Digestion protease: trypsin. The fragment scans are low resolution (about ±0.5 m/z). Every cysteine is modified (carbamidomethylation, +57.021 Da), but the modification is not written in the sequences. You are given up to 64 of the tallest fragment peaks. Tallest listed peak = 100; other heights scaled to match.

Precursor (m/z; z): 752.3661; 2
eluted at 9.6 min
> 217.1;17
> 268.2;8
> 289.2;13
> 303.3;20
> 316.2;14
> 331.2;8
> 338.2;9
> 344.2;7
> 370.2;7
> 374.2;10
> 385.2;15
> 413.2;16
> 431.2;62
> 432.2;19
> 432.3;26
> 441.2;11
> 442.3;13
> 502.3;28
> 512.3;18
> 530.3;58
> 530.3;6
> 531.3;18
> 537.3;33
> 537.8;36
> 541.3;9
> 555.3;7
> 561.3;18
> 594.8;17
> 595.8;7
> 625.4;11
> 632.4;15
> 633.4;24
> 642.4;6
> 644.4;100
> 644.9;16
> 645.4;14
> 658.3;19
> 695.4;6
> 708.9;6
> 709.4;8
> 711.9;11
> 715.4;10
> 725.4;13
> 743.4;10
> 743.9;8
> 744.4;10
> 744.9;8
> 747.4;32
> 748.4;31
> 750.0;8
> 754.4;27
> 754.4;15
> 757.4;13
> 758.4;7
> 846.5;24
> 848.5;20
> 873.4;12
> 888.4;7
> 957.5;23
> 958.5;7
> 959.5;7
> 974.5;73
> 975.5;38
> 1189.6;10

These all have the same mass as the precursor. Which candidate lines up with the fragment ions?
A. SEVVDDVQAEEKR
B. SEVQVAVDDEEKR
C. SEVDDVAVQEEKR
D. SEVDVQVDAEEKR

Chosen: D (SEVDVQVDAEEKR). Matched b and y fragment ions: 13 for A, 9 for B, 12 for C and 18 for D.

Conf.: secure
Ion assignments:
m/z 217.1: b(2)
m/z 303.3: y(2)
m/z 316.2: b(3)
m/z 374.2: y(6)²⁺
m/z 413.2: b(4)-H2O
m/z 431.2: b(4)
m/z 432.3: y(3)
m/z 502.3: a(5)
m/z 512.3: b(5)-H2O
m/z 530.3: b(5)
m/z 537.3: y(9)²⁺
m/z 561.3: y(4)
m/z 594.8: y(10)²⁺
m/z 632.4: y(5)
m/z 644.4: y(11)²⁺
m/z 658.3: b(6)
m/z 708.9: y(12)²⁺
m/z 743.4: p-H2O²⁺
m/z 747.4: y(6)
m/z 757.4: b(7)
m/z 758.4: b(7)+i
m/z 846.5: y(7)
m/z 957.5: y(8)-NH3
m/z 958.5: y(8)-NH3+i
m/z 974.5: y(8)
m/z 975.5: y(8)+i